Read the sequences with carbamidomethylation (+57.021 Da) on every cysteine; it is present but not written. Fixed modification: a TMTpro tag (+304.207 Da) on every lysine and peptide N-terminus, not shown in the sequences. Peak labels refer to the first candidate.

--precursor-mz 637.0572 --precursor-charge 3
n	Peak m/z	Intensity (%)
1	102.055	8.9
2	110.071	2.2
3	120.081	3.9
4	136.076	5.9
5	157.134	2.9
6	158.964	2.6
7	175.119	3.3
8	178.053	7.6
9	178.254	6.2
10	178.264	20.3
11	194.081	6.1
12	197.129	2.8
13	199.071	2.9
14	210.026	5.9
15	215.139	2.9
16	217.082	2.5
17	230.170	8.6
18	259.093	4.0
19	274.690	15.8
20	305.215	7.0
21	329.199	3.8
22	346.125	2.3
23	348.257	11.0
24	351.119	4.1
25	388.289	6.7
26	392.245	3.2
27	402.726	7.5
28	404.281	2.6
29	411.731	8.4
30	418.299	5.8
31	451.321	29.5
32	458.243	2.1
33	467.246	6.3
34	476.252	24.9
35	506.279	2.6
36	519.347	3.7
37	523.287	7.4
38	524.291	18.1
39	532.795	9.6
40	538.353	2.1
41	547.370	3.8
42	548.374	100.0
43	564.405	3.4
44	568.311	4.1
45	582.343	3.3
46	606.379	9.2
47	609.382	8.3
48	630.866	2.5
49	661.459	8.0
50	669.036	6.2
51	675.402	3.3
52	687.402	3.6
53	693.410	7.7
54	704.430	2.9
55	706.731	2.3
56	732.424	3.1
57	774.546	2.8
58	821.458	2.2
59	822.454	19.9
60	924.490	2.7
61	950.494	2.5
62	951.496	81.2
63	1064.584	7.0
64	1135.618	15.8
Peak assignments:
ion	m/z
y1 +K	451.321
y2 +P	548.374
y2²⁺	274.690
y3 +L	661.459
y4 +L	774.546
b1 +L	418.299
b2 +T	519.347
b3 +S	606.379
b4 +S	693.410
b5 +E	822.454
b6 +E	951.496
b7 +I	1064.584
b8 +A	1135.618
y10-NH3²⁺	687.402
b4-H2O	675.402
internal SE-H2O	199.071
internal SE	217.082
internal EE	259.093
internal SEE	346.125
imm. E	102.055
intact tag	305.215
Possible peptides:
- LTSSEEIALLPK (0.99)
Modifications: only the fixed ones
Formula: C74[13C]14H151N15[15N]4O26
Bond coverage: 11 of 11
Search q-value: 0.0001
Observed mass: 1908.150 Da
Order not shown by the fragments: none

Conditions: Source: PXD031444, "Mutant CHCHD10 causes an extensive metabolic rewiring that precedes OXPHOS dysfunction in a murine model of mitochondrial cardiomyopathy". Biological source: Mus musculus. Conditions of this sample: material: heart. Digestion of the proteins employed trypsin. Mass spectrometer Orbitrap Fusion Lumos, fragmentation HCD.